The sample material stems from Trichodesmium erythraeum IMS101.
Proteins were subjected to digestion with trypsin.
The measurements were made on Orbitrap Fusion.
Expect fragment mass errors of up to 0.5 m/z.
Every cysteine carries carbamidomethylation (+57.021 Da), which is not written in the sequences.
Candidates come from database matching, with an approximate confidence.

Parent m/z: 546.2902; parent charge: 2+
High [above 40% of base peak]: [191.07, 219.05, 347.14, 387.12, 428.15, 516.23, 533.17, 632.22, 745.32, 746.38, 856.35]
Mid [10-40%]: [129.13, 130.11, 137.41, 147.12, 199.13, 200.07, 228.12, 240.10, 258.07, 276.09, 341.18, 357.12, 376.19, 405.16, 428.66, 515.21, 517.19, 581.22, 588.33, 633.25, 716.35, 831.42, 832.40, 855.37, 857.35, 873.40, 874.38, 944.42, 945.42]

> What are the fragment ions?
632.22 = y5, 745.32 = y6, 191.07 = a2, 533.17 = y4, 387.12 = y3-H2O, 347.14 = b3, 219.05 = b2, 746.38 = y6+i, 276.09 = y2, 258.07 = y2-H2O or y4-H2O(2+), 944.42 = y8, 873.40 = y7, 405.16 = y3, 633.25 = y5+i, 129.13 = y1-H2O, 147.12 = y1, 874.38 = y7+i, 855.37 = y7-H2O, 945.42 = b8

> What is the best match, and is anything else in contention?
{"FAQLVQEEK": "99%"}